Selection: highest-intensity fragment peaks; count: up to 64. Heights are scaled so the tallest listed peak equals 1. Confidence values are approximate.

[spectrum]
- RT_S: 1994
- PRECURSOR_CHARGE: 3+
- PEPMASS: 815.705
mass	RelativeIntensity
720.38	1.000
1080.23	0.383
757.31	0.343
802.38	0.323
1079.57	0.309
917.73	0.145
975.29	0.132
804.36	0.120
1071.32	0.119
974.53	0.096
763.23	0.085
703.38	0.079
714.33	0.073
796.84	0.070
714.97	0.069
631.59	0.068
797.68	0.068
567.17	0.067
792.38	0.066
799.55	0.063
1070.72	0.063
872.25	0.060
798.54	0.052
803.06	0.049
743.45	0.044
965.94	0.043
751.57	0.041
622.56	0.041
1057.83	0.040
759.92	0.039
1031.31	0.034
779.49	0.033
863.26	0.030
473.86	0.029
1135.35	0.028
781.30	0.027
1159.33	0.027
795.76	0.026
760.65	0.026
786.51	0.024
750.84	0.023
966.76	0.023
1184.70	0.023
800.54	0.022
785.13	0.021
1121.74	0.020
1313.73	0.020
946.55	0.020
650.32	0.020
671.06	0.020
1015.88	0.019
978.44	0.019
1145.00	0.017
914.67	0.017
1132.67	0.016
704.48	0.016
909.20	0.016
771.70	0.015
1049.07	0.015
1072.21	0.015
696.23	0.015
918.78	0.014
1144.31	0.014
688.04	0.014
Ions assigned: y7 = 703.38, y9 = 946.55, y14^2 = 759.92, y17^2 = 917.73, y18^2 = 974.53, y20^2 = 1079.57, y20^3 = 720.38, y21^3 = 763.23, b11 = 1184.70, b12 = 1313.73, b21^2 = 1121.74, y20-NH3^2 = 1071.32, b8-NH3 = 781.30, y7 M+1 = 704.48
Hits: {"ASEPINGEEKEEGEKDGNAEQGK": "99%"}
Modifications: none
Theoretical neutral mass: 2444.0939 Da
Share of listed intensity explained: 41%
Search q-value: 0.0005
Protein match: Uncharacterized protein YCR016W (YCR016W, P25617)
Protein positions: 222-244
Protein's organism: Saccharomyces cerevisiae

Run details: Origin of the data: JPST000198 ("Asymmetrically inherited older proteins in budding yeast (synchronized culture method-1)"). The analysed material came from Saccharomyces cerevisiae. Experimental condition: material: mother cells; treatment: alpha-factor synchronization; time: one cell cycle after G1 release; fraction: fraction 3. Protease for the digest: trypsin. Instrument for these spectra: LTQ Orbitrap. Fragment masses are of low resolution, good to about 0.5 m/z.